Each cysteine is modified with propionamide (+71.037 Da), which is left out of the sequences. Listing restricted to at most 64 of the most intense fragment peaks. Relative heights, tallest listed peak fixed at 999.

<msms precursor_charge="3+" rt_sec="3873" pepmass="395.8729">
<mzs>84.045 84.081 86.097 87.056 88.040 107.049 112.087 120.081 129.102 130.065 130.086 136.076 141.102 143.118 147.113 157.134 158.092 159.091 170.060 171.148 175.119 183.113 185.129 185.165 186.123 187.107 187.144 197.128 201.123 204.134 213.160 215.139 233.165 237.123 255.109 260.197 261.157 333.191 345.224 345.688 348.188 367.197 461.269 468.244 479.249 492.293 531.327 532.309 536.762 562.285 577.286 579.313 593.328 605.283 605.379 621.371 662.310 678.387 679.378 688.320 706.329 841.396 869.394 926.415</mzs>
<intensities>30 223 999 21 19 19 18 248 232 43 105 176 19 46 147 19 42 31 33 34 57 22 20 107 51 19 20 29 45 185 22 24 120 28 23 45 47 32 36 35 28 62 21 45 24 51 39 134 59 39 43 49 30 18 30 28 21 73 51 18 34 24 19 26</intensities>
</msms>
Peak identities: 147.113 y1, 204.134 y2, 367.197 y3, 468.244 y4, 479.249 y7 2+, 536.762 y8 2+, 129.102 y1-H2O, 130.086 y1-NH3, 186.123 y2-H2O, 187.107 y2-NH3, 201.123 a2, 605.283 DRWF internal, 84.081 imm(K-NH3), 86.097 imm(L/I), 88.040 imm(D), 112.087 imm(R-NH3), 120.081 imm(F), 136.076 imm(Y), 159.091 imm(W)
Match: IDRWFTYGK (confident)
Modifications: none
Elemental formula: C57H80N14O14
Monoisotopic mass: 1184.5978 Da
Precursor error: -0.8 ppm
Share of listed intensity explained: 61%
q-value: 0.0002
Protein match: Large ribosomal subunit protein uL6 alpha-beta domain-containing protein (PANT1444_LOCUS13911, A0A7S0HTH0)
Residues: 73-81
Order taken from the database: R3-F5

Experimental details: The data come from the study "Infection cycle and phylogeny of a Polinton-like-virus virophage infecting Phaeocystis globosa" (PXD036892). Protein digestion was performed with trypsin. Ions fragmented via HCD.